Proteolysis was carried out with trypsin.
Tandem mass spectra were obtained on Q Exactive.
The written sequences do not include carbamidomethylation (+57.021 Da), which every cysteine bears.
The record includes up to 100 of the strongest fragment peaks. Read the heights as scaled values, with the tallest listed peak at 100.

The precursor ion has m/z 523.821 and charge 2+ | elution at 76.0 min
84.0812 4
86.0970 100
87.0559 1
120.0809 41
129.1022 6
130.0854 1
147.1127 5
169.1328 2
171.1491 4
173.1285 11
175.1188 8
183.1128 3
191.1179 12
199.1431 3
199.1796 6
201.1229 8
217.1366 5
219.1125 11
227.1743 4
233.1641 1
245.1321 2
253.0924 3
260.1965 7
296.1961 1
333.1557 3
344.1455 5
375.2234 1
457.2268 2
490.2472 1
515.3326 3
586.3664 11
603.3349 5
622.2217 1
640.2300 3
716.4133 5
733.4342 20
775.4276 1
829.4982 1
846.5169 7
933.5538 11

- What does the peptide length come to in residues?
  Residues: 9.

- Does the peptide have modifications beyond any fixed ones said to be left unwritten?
  None to report.

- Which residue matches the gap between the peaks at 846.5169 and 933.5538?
  Here the gap is 87.0369, a match for serine (S) with its residue mass of 87.0320.

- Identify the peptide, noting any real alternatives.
  ISIFANILR, very high

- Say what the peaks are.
  86.0970  imm(L/I)
87.0559  imm(N)
120.0809  imm(F)
173.1285  a2
175.1188  y1
183.1128  b2-H2O
191.1179  internal FA-CO
199.1796  internal IL-CO
201.1229  b2
219.1125  internal FA
227.1743  internal IL
296.1961  b3-H2O
333.1557  internal FAN
515.3326  y4
586.3664  y5
716.4133  y6-NH3
733.4342  y6
829.4982  y7-NH3
846.5169  y7
933.5538  y8

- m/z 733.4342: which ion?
  m/z 733.4342 is labelled y6, which refers to the last 6 residues (FANILR), charge 1+.